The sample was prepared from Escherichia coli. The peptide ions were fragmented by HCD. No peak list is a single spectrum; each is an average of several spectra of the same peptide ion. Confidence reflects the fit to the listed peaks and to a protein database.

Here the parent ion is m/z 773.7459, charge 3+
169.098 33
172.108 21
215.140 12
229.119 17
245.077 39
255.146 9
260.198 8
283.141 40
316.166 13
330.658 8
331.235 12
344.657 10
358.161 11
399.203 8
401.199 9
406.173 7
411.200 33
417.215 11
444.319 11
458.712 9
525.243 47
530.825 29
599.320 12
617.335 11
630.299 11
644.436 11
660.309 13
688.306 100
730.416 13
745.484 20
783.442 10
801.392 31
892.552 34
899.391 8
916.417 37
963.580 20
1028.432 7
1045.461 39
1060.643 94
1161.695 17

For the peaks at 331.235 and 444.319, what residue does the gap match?
A difference of 113.084 is observed; it matches leucine or isoleucine (L/I), residue mass 113.084.

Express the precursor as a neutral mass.
It comes to 2318.216 Da, via (m/z − 1.00728) × 3.

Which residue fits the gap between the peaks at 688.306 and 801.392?
For a gap of 113.086, the match is leucine or isoleucine (L/I), with residue mass 113.084.

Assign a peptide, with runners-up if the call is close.
(+57.02)-PQQNYLDELTPAFTSLLAIK, 99%

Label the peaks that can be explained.
688.31,b(5)
1060.64,y(10)
525.24,b(4)
283.14,b(2)
1045.46,b(8)
245.08,internal DE
916.42,b(7)
892.55,y(8)
169.10,internal PA
411.20,b(3)
801.39,b(6)
530.83,y(10)(2+)
745.48,y(7)
1161.70,y(11)
229.12,internal LD
316.17,internal PAF
660.31,a(5)
215.14,internal LT
331.24,y(3)
644.44,y(6)
417.22,internal TPAF
617.34,internal PAFTSL
358.16,internal LDE
444.32,y(4)
255.15,a(2)
260.20,y(2)
899.39,b(7)-NH3
406.17,internal QNY
1028.43,b(8)-NH3

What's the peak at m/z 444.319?
That's y(4) at m/z 444.319, in other words the last 4 residues (LAIK), charge 1+.